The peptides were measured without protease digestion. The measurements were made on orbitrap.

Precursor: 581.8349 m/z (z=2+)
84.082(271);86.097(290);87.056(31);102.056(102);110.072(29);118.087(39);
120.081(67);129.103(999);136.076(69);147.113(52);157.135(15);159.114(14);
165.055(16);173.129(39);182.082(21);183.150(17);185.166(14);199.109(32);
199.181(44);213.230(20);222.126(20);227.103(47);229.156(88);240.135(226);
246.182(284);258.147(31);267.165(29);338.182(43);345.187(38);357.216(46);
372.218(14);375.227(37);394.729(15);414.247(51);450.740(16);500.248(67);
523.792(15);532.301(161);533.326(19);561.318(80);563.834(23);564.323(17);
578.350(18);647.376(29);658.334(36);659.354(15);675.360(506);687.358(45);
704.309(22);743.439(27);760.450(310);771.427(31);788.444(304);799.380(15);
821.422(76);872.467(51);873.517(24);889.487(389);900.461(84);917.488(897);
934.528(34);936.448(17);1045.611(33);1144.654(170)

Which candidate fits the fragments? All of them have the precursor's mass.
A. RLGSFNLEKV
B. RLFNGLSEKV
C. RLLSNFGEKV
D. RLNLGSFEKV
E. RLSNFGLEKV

RLGSFNLEKV, choice A. Matched b and y ions stand at 10 for A, 6 for B, 6 for C, 6 for D and 8 for E.

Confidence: 99%
Assignments: {"immonium K-NH3": 84.082, "immonium L/I": 86.097, "immonium N": 87.056, "immonium E": 102.056, "y1": 118.087, "immonium F": 120.081, "y2-NH3": 229.156, "int EK-H2O": 240.135, "y2": 246.182, "int EK": 258.147, "b6(2+)": 338.182, "y3-H2O": 357.216, "y3": 375.227, "b7(2+)": 394.729, "b4": 414.247, "a5": 533.326, "b5": 561.318, "b6-NH3": 658.334, "b6": 675.360, "a7": 760.450, "b7": 788.444, "a8": 889.487, "b8-NH3": 900.461, "b8": 917.488}